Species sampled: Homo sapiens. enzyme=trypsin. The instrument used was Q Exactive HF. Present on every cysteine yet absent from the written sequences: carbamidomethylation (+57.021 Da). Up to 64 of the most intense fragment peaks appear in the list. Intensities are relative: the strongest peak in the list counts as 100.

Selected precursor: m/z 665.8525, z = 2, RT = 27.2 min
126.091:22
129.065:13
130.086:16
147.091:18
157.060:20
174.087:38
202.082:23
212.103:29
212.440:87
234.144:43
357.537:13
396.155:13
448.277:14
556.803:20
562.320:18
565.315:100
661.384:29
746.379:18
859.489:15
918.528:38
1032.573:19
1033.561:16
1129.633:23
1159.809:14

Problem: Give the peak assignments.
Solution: 234.144 [y2], 448.277 [y4], 562.320 [y5], 661.384 [y6], 918.528 [y8], 1032.573 [y9], 1129.633 [y10], 565.315 [y10++], 202.082 [b2], 130.086 [y1-NH3], 556.803 [y10-NH3++], 396.155 [b4-NH3], 174.087 [a2], 212.103 [internal PN], 126.091 [K(ac)-NH3 immonium]

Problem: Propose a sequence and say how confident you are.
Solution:
1. NSPNSK(+42.01)VNTLSK, probability 0.99

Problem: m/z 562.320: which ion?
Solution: Ion: y5. m/z: 562.320. Corresponds to the last 5 residues (NTLSK), charge 1+.

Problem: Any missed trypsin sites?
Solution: No site was missed.

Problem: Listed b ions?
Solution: b2.

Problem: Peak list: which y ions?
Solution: y2, y4, y5, y6, y8, y9 and y10.